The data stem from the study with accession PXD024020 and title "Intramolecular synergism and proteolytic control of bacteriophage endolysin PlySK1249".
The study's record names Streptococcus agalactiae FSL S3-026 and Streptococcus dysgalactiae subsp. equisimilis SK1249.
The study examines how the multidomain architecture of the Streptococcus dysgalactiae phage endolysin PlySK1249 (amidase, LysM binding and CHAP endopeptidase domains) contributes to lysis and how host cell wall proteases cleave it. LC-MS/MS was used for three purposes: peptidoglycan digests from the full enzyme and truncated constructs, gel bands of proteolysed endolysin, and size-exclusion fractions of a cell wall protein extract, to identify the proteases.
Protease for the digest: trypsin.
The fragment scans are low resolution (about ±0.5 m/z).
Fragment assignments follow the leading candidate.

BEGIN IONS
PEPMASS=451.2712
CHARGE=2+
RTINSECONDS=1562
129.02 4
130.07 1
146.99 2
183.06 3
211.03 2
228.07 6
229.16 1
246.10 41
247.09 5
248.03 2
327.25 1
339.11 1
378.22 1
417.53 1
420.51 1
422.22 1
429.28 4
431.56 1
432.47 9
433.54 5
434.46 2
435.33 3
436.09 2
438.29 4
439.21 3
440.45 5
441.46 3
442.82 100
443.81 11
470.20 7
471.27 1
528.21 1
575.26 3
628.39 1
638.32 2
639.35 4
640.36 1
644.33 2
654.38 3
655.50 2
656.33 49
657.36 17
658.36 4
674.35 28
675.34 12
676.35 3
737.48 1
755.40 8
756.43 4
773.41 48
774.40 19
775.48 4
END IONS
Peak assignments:
129.02  y1-H2O
146.99  y1
246.10  y2
429.28  y4-NH3
438.29  b4-H2O
575.26  y5
638.32  b6-H2O
639.35  b6-NH3
640.36  b6-NH3 isotope
656.33  b6
674.35  y6
675.34  y6 isotope
755.40  b7
773.41  y7
774.40  y7 isotope
Ranked matches:
* KVVEAEVK, firm
Modified residues: none | Elemental formula: C40H72N10O13 | Matched intensity: 51% | Backbone bonds with an ion: 5 of 7 | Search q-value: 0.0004 | Precursor neutral mass: 900.528 Da